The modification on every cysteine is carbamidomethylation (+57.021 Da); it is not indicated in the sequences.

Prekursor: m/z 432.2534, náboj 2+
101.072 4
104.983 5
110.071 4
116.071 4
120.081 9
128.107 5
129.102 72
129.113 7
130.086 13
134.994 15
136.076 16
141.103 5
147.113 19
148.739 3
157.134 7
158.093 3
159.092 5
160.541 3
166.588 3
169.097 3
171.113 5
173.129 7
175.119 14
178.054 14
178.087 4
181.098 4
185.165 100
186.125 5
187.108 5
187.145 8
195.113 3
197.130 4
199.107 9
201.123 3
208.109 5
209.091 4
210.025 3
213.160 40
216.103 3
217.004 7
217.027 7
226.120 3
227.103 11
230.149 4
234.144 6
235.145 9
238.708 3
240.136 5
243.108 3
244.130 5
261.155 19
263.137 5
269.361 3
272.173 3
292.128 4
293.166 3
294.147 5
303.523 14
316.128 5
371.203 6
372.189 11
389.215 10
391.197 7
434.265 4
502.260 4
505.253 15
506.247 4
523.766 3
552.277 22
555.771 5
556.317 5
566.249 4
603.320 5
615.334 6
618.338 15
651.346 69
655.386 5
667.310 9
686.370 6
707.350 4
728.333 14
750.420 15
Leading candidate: LVVYQNK
Estimated confidence: almost certain
Lower-ranked matches: nothing close
Chemical formula: C40H66N10O11
Monoisotopic mass: 862.4913 Da
Error: +1.1 ppm
Matched intensity: 55%
Protein match: Formyltetrahydrofolate deformylase (purU, A0ABT6TK66)
Protein positions: 289-295
Measured neutral mass: 862.492 Da
Residues the ladder does not order: none
Peak identities: 147.11 y1; 261.16 y2; 389.22 y3; 552.28 y4; 651.35 y5; 750.42 y6; 213.16 b2; 129.10 y1-H2O; 130.09 y1-NH3; 244.13 y2-NH3; 371.20 y3-H2O; 372.19 y3-NH3; 185.17 a2; 235.15 VY-CO internal; 243.11 QN internal; 263.14 VY internal; 292.13 YQ internal; 391.20 VYQ internal; 101.07 imm(Q); 136.08 imm(Y)

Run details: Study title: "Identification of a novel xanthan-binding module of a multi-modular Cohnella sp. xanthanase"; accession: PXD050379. Source organism: Cohnella sp. The sample: strain: 56 VKM B-36720; genome: JAZDQE000000000; material: culture supernatant (secretome); extract: in-gel tryptic digest. For digestion, trypsin was used. Fragmentation: HCD; instrument: Q Exactive HF.